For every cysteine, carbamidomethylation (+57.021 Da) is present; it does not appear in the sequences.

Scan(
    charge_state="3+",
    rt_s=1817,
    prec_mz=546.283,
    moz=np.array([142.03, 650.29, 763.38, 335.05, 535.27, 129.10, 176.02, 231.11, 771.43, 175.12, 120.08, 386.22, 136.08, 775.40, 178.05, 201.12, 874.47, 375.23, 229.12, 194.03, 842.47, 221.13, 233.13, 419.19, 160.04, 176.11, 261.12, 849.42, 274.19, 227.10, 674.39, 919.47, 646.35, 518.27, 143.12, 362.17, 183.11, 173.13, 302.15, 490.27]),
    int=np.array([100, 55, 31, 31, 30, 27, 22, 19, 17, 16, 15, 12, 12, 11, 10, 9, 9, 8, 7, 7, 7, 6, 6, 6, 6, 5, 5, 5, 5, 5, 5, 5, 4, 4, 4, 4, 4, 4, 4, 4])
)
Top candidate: LDKPYTGVIDCTVR (confidence 0.99)
Modified residues: only the fixed ones
Chemical formula: C71H117N19O23S
Monoisotopic mass: 1635.8290 Da
Cleavages seen: 9 of 13
Source protein: ADP/ATP translocase (BOX15_Mlig015634g1, A0A267FYQ0)
Location: 53-66
Protein's organism: Macrostomum lignano
Measured neutral mass: 1635.827 Da
Residues whose order the peaks leave open: L1-D2, K3-T6
Annotation:
650.29 y5
763.38 y6
535.27 y4
175.12 y1
136.08 immonium Y
775.40 b7
201.12 a2
874.47 b8
375.23 y3
229.12 b2
419.19 int PYTG
274.19 y2
919.47 y8
362.17 int PYT
490.27 int KPYT

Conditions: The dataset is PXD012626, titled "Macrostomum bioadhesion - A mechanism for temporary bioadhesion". This sample is of Macrostomum lignano origin. Sample conditions: strain: DV1; material: adhesive footprints. The sample was digested using trypsin. Instrument: Q Exactive; fragmentation: HCD.